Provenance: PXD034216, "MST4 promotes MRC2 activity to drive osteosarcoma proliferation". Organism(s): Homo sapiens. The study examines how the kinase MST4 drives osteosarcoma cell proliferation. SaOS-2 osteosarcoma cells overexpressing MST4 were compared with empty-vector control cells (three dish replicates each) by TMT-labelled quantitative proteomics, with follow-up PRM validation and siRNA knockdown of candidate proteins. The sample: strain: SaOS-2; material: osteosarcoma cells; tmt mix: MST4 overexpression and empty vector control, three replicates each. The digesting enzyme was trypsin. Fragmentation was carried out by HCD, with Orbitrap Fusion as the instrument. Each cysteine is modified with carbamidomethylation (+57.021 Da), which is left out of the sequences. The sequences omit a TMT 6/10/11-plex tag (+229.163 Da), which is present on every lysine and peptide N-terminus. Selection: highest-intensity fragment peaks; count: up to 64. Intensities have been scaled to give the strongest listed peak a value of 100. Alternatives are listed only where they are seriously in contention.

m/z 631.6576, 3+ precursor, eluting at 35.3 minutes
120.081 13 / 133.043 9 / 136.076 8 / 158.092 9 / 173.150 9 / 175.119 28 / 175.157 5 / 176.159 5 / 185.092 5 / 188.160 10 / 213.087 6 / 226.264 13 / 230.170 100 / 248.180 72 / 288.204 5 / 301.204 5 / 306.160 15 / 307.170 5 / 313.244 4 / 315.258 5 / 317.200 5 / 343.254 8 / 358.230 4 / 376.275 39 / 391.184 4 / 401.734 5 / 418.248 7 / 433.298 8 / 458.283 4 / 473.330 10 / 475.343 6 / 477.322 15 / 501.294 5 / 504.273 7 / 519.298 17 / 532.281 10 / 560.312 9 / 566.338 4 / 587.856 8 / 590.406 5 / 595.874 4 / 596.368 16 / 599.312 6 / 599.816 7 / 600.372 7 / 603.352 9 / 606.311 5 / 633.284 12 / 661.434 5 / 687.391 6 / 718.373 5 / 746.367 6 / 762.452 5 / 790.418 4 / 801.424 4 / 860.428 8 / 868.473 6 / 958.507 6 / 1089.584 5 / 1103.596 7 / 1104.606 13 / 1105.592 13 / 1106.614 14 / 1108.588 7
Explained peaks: [(230.170, "tag ion"), (376.275, "y1"), (477.322, "y2"), (633.284, "b3"), (133.043, "imm(C(cam))"), (746.367, "b4"), (590.406, "y3"), (661.434, "y4"), (718.373, "a4"), (317.200, "a1")]
First choice: DQCLNCPDAITK
Certainty: highly likely
Other contenders: n/a
Mods: only the fixed ones
Monoisotopic mass: 1891.9538 Da
Precursor error: -1.5 ppm
Protein match: Zinc finger protein basonuclin-1 (BNC1, Q01954)
Residues: 302-313
Species: Homo sapiens
Measured neutral mass: 1891.951 Da
Residues the ladder does not order: D1-C3, N5-D8